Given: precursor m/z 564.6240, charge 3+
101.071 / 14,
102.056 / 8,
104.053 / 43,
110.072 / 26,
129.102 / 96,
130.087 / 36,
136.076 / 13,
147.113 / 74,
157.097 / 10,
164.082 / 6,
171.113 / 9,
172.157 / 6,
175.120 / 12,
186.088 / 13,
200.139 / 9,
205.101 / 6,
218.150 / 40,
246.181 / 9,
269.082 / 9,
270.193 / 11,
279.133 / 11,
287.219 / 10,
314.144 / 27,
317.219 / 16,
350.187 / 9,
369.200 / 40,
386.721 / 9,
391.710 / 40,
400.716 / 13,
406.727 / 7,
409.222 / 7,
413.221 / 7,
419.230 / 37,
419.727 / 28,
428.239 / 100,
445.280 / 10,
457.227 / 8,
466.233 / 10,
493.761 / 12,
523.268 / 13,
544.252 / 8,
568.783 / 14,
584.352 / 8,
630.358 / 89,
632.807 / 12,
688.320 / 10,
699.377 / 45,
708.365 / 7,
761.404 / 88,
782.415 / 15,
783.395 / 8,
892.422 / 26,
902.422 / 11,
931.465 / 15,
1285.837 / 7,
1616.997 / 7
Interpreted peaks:
ion	m/z
y1	147.113
y2	218.150
y3	317.219
y4	445.280
y6	630.358
y7	761.404
b2	270.193
b5	584.352
b6	699.377
b7 2+	400.716
b8	931.465
b8 2+	466.233
b12 2+	688.320
y1-H2O	129.102
y1-NH3	130.087
y2-H2O	200.139
b7-H2O	782.415
b7-NH3	783.395
b7-H2O 2+	391.710
b8-H2O 2+	457.227
VA internal	171.113
GQ internal	186.088
GQQ internal	314.144
Imm-Q	101.071
Imm-E	102.056
Imm-M	104.053
Peptide call: RLKEGDTMMGQQVAK (secure)
Mods: none
Calculated mass: 1690.8495 Da
Share of listed intensity explained: 61%
Backbone bonds with an ion: 10 of 14
Protein match: Prostaglandin reductase 1 (PTGR1, Q14914)
Position in protein: 56-70
Residues whose order the peaks leave open: R1-L2, K3-G5, G10-Q11

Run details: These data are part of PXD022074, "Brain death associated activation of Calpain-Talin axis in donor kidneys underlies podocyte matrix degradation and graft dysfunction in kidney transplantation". organism=Homo sapiens. Sample conditions: run type: fraction series; material: kidney cortex biopsy, pooled; fraction: gel slice 16. Digestion of the proteins employed trypsin. Measurements were performed with Q Exactive HF as the instrument.